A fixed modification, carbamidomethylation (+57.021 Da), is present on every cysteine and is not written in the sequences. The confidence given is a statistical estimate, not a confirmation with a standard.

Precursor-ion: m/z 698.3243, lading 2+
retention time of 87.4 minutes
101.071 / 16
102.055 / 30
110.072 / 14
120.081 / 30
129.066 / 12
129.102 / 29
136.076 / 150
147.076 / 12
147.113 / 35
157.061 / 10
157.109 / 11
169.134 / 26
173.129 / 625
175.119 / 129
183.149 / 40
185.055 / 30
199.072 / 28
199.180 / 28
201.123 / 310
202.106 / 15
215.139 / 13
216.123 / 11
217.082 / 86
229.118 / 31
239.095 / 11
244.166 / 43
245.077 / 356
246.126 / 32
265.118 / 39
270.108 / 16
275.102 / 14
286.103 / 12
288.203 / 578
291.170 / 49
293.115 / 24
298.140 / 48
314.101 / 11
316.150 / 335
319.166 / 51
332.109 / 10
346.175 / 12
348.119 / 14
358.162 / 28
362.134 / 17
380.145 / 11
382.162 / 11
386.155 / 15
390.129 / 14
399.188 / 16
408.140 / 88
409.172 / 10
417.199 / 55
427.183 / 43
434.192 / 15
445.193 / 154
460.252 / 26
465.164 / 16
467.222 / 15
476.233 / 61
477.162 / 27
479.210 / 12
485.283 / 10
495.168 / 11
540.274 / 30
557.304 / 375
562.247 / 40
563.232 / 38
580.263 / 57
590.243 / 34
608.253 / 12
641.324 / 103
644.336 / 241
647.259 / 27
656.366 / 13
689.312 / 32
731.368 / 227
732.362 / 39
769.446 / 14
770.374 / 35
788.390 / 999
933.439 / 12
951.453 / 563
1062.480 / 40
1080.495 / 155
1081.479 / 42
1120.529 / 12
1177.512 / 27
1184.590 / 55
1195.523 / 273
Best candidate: SLDEYGSSPGDLR (almost certain, 99%)
Elemental formula: C58H90N16O24; Intensity explained: 85%; Backbone bonds with an ion: 10 of 12; Protein match: Insulin receptor substrate 2 (IRS2, Q9Y4H2); Organism: Homo sapiens; Neutral mass: 1394.634 Da
What each peak is: y1 +R = 175.119, y2 +L = 288.203, y4 +GD = 460.252, y5 +P = 557.304, y6 +S = 644.336, y7 +S = 731.368, y8 +G = 788.390, y9 +Y = 951.453, y9^2+ = 476.233, y10 +E = 1080.495, y11 +D = 1195.523, b2 +SL = 201.123, b3 +D = 316.150, b4 +E = 445.193, b5 +Y = 608.253, y1-18 = 157.109, y5-17 = 540.274, y8-18 = 770.374, y9-18 = 933.439, y9-18^2+ = 467.222, y10-18 = 1062.480, y11-18 = 1177.512, b3-18 = 298.140, b4-18 = 427.183, b5-18 = 590.243, a2 = 173.129, a4 = 417.199, a5 = 580.263, p-18^2+ = 689.312, int(DE-28) = 217.082, int(LD) = 229.118, int(DE) = 245.077, int(EY-28) = 265.118, int(PGD) = 270.108, int(EY-18) = 275.102, int(EY) = 293.115, int(LDE) = 358.162, int(DEY-18) = 390.129, int(DEY) = 408.140, int(DEYG) = 465.164, Imm-E = 102.055, Imm-Y = 136.076

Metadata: Sample from Homo sapiens. Recorded for this sample: material: colorectal tissue, microdissected cells (FFPE); clinical group: cancer. MS2 fragmentation method: HCD.